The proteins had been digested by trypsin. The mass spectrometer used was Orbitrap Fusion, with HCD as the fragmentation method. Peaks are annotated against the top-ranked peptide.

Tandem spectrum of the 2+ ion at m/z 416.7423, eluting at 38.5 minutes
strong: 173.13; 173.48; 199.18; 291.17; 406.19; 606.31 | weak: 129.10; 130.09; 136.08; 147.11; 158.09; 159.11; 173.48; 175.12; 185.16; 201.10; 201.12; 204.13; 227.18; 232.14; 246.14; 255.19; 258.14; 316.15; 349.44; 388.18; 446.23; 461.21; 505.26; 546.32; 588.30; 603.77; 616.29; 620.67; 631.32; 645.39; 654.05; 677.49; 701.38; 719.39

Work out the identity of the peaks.
147.11 is y1 +K | 204.13 is y2 +G | 291.17 is y3 +S | 406.19 is y4 +D | 505.26 is y5 +V | 606.31 is y6 +T | 719.39 is y7 +L | 227.18 is b2 +LL | 129.10 is y1-18 | 130.09 is y1-17 | 388.18 is y4-18 | 588.30 is y6-18 | 701.38 is y7-18 | 199.18 is a2 | 173.13 is internal TV-28 | 201.12 is internal TV | 316.15 is internal TVD

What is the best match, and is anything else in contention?
LLTVDSGK (prob. 0.99)

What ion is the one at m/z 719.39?
The peak at m/z 719.39 is y7: the last 7 residues (LTVDSGK), charge 1+.

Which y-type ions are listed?
y1, y2, y3, y4, y5, y6 and y7.

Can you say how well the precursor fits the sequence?
The m/z should be 416.7424 in theory, so the error is -0.2 ppm.

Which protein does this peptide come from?
Protein kinase domain-containing protein (CHLRE_10g457700v5, A0A2K3DBM5), residues 268 to 275.